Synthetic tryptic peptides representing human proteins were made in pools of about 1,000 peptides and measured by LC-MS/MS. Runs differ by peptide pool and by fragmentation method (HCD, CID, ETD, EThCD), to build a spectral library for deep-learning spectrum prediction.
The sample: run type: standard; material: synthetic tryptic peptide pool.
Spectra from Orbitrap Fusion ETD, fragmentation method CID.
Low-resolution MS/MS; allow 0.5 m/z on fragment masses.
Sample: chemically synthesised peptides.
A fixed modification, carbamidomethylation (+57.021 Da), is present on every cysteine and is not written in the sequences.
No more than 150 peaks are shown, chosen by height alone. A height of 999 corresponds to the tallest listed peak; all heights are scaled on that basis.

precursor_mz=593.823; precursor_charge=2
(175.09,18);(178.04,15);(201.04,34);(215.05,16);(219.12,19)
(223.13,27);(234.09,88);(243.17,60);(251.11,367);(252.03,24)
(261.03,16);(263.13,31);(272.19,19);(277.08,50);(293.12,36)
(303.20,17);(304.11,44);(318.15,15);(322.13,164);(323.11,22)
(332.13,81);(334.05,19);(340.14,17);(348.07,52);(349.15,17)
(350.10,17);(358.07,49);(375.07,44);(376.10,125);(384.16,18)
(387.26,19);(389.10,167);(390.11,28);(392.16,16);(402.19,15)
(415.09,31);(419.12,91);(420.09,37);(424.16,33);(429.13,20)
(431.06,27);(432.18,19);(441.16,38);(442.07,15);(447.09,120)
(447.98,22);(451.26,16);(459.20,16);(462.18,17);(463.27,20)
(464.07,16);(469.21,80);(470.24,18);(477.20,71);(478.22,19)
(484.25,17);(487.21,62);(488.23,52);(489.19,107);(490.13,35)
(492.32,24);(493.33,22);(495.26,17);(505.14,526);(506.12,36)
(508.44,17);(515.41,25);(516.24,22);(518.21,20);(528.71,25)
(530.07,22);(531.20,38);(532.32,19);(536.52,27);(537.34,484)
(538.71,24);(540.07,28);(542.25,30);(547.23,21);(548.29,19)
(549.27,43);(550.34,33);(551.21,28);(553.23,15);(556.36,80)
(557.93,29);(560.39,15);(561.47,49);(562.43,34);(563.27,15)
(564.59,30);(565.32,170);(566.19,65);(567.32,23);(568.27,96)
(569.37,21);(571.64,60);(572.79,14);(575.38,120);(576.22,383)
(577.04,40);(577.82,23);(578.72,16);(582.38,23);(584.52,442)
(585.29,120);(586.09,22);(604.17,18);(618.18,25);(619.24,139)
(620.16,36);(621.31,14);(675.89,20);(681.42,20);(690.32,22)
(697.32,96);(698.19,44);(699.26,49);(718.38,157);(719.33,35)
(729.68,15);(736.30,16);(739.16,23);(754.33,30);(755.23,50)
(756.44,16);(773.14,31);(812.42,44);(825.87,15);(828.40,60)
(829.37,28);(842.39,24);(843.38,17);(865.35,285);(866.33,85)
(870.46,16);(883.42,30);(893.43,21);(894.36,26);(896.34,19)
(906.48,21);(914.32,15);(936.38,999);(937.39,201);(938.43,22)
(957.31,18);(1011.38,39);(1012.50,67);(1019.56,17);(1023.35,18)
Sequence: IHAFVMLAER
Assignment confidence: very high, 99%
Competing matches: n/a
Explained intensity: 44% | Bond coverage: 9 of 9 | Residues whose order the peaks leave open: none
Annotation: a2 (223.13) | b2-NH3 (234.09) | b2 (251.11) | b3 (322.13) | y3 (375.07) | b4 (469.21) | y4 (488.23) | y9++ (537.34) | b5 (568.27) | b5 isotope (569.37) | p-H2O++ (584.52) | y5 (619.24) | y5 isotope (620.16) | b6 (699.26) | y6 (718.38) | y6 isotope (719.33) | b7 (812.42) | y7 (865.35) | y7 isotope (866.33) | b8 (883.42) | y8 (936.38) | y8 isotope (937.39) | b9 (1012.50)